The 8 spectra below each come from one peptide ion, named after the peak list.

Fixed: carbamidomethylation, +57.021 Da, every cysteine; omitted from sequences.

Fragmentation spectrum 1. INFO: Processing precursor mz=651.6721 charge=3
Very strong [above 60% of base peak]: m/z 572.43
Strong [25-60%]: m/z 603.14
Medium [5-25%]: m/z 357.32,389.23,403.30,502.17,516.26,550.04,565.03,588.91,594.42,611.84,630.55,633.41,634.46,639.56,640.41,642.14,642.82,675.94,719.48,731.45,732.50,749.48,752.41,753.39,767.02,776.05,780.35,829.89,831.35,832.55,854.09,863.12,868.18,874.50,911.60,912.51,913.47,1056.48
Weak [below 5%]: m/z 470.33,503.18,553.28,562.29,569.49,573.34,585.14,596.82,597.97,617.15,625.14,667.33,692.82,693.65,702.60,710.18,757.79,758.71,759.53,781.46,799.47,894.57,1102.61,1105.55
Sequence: DLNLIHQSDSVQSIIDR
Confidence: almost certain, 99%
What each peak is:
- 731.45: y6+
- 767.02: b14-H2O++
- 403.30: y3+
- 675.94: b12++
- 832.55: b15++
- 776.05: b14++
- 863.12: y15++
- 719.48: b13++
- 516.26: y4+
- 611.84: b11++
- 732.50: y6+ isotope
- 749.48: y13++
- 562.29: b10++
- 692.82: y12++

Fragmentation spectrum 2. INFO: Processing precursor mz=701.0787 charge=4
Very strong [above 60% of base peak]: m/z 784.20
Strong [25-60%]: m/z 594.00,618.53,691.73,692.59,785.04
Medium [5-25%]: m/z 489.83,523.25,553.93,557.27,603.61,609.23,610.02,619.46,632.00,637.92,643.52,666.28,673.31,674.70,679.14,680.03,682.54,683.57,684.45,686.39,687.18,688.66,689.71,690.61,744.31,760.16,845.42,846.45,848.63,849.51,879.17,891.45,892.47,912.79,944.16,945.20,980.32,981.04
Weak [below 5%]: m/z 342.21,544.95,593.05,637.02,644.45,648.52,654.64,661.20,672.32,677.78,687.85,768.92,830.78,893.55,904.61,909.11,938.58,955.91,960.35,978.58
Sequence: DREEITFSQEPYTPSERDYPVDK
Confidence: highly likely, 90%
What each peak is:
- 784.20: y13++
- 618.53: b10++
- 523.25: y13+++
- 848.63: y14++
- 689.71: b17+++
- 891.45: b7+
- 744.31: b6+
- 978.58: b8+

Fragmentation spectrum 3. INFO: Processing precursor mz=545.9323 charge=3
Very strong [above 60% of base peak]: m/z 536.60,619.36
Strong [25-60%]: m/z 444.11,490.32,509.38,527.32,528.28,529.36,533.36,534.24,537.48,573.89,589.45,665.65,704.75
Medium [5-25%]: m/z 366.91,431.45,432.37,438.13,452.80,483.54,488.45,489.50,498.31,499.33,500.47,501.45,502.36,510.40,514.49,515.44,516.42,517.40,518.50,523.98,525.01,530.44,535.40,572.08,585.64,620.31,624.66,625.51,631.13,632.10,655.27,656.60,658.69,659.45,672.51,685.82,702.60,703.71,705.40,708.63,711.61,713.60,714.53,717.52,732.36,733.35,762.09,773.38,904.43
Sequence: KLNCAADMLEDSLR
Confidence: almost certain, 99%
What each peak is:
- 619.36: y5+
- 509.38: b9++
- 573.89: b10++
- 490.32: y4+
- 732.36: y6+
- 904.43: b8+
- 452.80: b8++
- 620.31: y5+ isotope
- 516.42: b4+ or y9-H2O++
- 498.31: b4-H2O+
- 773.38: b7+
- 733.35: y6+ isotope

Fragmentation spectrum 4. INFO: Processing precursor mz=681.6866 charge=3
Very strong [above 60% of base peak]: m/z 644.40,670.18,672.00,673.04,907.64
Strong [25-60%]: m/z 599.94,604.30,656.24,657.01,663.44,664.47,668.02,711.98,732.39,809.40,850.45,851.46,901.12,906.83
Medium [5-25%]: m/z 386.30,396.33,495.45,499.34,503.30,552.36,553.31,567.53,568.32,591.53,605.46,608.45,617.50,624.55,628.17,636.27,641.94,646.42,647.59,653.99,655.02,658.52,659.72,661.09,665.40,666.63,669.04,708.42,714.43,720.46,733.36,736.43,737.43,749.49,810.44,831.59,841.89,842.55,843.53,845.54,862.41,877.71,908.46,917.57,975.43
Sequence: LEGLREEEQNLQTTLNR
Confidence: almost certain, 99%
What each peak is:
- 644.40: y16+++
- 604.30: y5+
- 732.39: y6+
- 656.24: b11++
- 809.40: b7-H2O+
- 599.94: b10++
- 901.12: y15++
- 720.46: b12++
- 810.44: b7-H2O+ isotope
- 733.36: y6+ isotope
- 552.36: b5-NH3+
- 714.43: y6-H2O+
- 503.30: y4+
- 845.54: y7+

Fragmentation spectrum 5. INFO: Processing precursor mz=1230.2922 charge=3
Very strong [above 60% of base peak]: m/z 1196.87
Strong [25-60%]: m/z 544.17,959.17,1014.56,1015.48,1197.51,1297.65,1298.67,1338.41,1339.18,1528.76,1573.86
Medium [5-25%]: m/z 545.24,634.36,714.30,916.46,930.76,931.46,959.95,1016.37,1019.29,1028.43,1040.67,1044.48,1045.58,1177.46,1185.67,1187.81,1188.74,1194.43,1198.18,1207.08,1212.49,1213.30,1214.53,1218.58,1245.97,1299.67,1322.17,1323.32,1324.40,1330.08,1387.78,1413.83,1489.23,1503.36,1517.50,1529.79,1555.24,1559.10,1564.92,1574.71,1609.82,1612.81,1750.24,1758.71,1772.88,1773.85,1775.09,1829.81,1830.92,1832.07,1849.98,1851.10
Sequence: TPAPPVAPPSVPSVPSQYGPGPNSYTVQTTGLPGQSR
Confidence: highly likely, 90%
What each peak is:
- 1196.87: y23++
- 1297.65: b14+
- 1298.67: b14+ isotope
- 1338.41: y26++
- 544.17: y5+
- 1528.76: y30++
- 959.17: y19++
- 1014.56: b11+
- 1044.48: y10+
- 930.76: y18++
- 1772.88: b18+
- 1773.85: b18+ isotope
- 714.30: y7+
- 1045.58: y10+ isotope
- 1609.82: b17+
- 1040.67: y20++
- 1245.97: y24++
- 1323.32: b27++
- 634.36: b7+
- 1612.81: b33-H2O++
- 1387.78: y27++
- 1829.81: b19+
- 916.46: y9+

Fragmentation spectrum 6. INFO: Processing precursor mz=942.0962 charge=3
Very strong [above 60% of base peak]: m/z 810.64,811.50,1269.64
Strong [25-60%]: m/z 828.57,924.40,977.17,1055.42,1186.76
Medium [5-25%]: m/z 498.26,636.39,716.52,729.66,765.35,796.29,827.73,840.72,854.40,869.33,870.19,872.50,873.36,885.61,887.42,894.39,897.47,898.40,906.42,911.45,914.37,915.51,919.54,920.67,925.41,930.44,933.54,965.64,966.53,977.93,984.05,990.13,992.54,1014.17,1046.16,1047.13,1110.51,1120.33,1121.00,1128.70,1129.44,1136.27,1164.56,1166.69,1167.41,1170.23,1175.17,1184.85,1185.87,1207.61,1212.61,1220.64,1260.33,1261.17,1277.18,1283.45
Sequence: TWPIAFGVGTGFGM[Oxidation]GYSNAENDFQNK
Confidence: highly likely, 90%
What each peak is:
- 977.17: y18++
- 1055.42: y20++
- 930.44: b18++
- 872.50: b8+
- 1220.64: y23++
- 765.35: y6+
- 716.52: b6+
- 854.40: b8-H2O+
- 873.36: b8+ isotope
- 869.33: y15++
- 1128.70: y21++
- 911.45: b9-H2O+
- 965.64: y8+
- 498.26: b4+
- 1166.69: y10+
- 894.39: y7+
- 1046.16: y20-H2O++
- 1136.27: b22-H2O++

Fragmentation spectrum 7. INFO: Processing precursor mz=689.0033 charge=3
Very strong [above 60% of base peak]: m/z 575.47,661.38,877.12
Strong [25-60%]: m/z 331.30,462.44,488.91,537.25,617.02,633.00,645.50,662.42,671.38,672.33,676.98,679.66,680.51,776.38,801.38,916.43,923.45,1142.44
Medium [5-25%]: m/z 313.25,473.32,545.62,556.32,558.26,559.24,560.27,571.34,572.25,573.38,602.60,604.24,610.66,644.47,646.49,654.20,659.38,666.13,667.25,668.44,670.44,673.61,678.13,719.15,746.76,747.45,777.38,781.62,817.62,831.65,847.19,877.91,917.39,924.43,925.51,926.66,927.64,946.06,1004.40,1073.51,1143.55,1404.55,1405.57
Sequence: AIQPYLDDPEFDPEFIR
Confidence: highly likely, 90%
What each peak is:
- 877.12: y14++
- 575.47: y9++
- 661.38: y5+
- 776.38: y6+
- 331.30: y5++
- 633.00: y10++
- 923.45: y7+
- 801.38: b7+
- 645.50: b11++
- 1142.44: b10+
- 662.42: y5+ isotope
- 916.43: b8+
- 462.44: y7++
- 777.38: y6+ isotope
- 746.76: y12++
- 313.25: b3+
- 1143.55: b10+ isotope
- 946.06: b16++
- 917.39: b8+ isotope
- 924.43: y7+ isotope
- 1404.55: b12+
- 668.44: b6-H2O+
- 573.38: b5+
- 1405.57: b12+ isotope

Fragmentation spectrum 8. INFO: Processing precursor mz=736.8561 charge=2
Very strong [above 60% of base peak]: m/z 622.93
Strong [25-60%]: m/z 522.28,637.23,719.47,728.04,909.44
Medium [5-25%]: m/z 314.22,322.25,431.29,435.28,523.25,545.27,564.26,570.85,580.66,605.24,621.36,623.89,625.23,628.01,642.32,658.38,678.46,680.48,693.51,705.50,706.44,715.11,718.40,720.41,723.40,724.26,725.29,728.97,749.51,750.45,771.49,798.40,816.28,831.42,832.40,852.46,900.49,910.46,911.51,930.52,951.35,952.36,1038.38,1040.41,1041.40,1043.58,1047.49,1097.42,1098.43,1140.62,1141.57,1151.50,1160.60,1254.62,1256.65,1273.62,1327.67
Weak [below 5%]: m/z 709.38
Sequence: LDFGMCQVSLFR
Confidence: almost certain, 99%
What each peak is:
- 622.93: y10++
- 728.04: precursor-H2O++
- 522.28: y4+
- 909.44: y7+
- 951.35: b8+
- 910.46: y7+ isotope
- 1097.42: y9+
- 621.36: y5+
- 564.26: b5+
- 435.28: y3+
- 322.25: y2+
- 749.51: y6+
- 523.25: y4+ isotope
- 952.36: b8+ isotope
- 1098.43: y9+ isotope
- 680.48: y11++
- 1040.41: y8+
- 1151.50: b10+
- 852.46: b7+
- 724.26: b6+
- 1038.38: b9+
- 750.45: y6+ isotope
- 1041.40: y8+ isotope

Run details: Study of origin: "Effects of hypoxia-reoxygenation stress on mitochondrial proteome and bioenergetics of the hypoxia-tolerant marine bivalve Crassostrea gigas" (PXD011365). This sample is of Magallana gigas origin. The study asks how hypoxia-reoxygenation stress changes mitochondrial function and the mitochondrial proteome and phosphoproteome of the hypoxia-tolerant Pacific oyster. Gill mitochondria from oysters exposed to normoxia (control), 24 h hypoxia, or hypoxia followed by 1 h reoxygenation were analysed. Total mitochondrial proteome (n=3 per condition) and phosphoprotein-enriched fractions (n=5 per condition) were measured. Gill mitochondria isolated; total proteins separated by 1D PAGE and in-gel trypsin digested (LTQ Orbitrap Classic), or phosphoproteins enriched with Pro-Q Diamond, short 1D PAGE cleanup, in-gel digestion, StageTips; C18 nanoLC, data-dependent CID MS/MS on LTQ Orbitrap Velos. Enzyme: trypsin. Fragments were measured at unit resolution, so match them within 0.5 m/z.